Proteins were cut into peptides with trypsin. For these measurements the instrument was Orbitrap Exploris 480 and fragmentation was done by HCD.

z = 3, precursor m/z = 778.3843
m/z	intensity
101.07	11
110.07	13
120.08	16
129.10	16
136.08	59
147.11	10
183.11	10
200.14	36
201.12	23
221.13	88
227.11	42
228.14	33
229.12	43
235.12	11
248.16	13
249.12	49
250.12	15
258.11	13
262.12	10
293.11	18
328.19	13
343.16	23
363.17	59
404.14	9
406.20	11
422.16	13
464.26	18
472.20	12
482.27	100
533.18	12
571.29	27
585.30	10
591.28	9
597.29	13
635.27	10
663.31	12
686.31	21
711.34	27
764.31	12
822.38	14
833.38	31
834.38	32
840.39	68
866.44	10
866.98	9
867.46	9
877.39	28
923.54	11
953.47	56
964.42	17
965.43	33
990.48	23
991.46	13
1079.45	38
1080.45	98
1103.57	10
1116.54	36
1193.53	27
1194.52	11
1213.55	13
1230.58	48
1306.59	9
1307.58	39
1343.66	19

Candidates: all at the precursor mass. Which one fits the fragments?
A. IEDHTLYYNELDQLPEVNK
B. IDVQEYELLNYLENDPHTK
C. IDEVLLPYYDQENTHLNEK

IDVQEYELLNYLENDPHTK, labeled B.

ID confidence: 0.99
Fragment annotation:
m/z 147.11: y1
m/z 248.16: y2
m/z 482.27: y4
m/z 597.29: y5
m/z 711.34: y6
m/z 840.39: y7
m/z 953.47: y8
m/z 1116.54: y9
m/z 1230.58: y10
m/z 1343.66: y11
m/z 229.12: b2
m/z 328.19: b3
m/z 585.30: b5
m/z 877.39: b7
m/z 990.48: b8
m/z 1103.57: b9
m/z 129.10: y1-H2O
m/z 464.26: y4-H2O
m/z 822.38: y7-H2O
m/z 1213.55: y10-NH3
m/z 201.12: a2
m/z 343.16: internal-DVQ
m/z 404.14: internal-EYE-H2O
m/z 406.20: internal-YEL
m/z 422.16: internal-EYE
m/z 472.20: internal-DVQE
m/z 101.07: Imm-Q
m/z 110.07: Imm-H
m/z 136.08: Imm-Y